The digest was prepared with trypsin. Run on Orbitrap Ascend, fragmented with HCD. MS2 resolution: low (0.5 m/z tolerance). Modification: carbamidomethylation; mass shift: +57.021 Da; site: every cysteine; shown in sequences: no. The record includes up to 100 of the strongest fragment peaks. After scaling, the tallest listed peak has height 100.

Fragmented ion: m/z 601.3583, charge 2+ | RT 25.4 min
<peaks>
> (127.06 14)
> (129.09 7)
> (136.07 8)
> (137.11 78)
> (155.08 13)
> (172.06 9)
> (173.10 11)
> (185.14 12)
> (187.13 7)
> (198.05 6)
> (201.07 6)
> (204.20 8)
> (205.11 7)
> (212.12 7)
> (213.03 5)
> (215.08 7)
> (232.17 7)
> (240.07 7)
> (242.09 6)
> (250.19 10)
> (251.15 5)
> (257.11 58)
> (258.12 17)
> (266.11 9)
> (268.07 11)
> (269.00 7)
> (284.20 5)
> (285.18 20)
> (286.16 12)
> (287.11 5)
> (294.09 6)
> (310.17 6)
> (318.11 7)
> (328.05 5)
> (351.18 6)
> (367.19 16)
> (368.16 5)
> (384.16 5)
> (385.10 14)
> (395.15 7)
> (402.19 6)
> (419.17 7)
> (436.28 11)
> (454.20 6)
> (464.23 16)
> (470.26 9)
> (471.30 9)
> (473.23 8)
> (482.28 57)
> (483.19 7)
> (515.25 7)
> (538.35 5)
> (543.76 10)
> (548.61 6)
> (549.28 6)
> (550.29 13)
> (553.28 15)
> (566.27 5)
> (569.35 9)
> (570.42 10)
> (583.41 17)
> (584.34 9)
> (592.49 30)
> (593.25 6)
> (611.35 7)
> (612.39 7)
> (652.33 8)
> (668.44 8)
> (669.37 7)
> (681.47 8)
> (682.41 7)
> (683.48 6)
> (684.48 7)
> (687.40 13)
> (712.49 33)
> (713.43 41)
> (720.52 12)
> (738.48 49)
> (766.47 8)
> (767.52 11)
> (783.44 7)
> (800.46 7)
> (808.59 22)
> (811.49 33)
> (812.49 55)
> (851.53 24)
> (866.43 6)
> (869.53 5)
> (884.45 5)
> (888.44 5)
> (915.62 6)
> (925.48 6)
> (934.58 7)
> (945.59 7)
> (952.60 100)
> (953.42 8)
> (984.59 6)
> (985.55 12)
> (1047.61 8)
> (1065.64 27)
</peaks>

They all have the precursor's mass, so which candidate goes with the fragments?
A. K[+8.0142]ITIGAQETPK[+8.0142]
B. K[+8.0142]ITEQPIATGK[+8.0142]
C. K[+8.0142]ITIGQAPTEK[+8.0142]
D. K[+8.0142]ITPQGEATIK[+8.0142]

Choice C, K[+8.0142]ITIGQAPTEK[+8.0142]. Match counts for b and y ions: 13 for A, 9 for B, 15 for C and 11 for D.

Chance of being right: 99%
Ions assigned: 137.11 (y1-H2O), 155.08 (y1), 232.17 (b2-H2O), 250.19 (b2), 266.11 (y2-H2O), 284.20 (y2), 351.18 (b3), 367.19 (y3-H2O), 385.10 (y3), 436.28 (a4), 464.23 (b4 or y4-H2O), 482.28 (y4), 483.19 (y4 iso1), 553.28 (y5), 592.49 (p-H2O++), 681.47 (y6), 720.52 (b7), 738.48 (y7), 800.46 (b8-NH3), 851.53 (y8), 934.58 (y9-H2O), 952.60 (y9), 953.42 (y9 iso1), 1047.61 (b10), 1065.64 (y10)